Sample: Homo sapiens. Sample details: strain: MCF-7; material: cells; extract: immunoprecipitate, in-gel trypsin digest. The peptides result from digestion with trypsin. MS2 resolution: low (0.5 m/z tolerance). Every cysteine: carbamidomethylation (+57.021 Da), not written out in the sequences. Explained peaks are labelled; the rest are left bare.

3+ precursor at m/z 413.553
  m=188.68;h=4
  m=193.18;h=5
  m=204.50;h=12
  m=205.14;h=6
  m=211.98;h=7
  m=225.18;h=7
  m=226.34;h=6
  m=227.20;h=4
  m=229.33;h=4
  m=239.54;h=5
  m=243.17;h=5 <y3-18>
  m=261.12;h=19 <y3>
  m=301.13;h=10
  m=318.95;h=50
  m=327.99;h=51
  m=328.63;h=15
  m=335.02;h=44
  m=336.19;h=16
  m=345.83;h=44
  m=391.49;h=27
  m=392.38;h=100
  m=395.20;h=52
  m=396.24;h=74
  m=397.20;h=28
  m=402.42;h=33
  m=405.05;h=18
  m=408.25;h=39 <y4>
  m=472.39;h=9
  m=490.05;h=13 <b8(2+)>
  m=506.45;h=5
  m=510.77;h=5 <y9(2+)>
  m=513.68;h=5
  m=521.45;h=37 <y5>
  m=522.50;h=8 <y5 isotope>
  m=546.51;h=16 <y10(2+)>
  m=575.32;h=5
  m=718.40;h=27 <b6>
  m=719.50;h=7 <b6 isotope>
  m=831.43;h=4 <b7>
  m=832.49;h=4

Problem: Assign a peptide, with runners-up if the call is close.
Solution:
#1 M[+15.9949]AKEELLFGGK: confident

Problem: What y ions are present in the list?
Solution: y3, y4, y5, y9 and y10.

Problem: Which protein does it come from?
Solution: Hexokinase-2 (HK2, P52789), residues 313 to 323.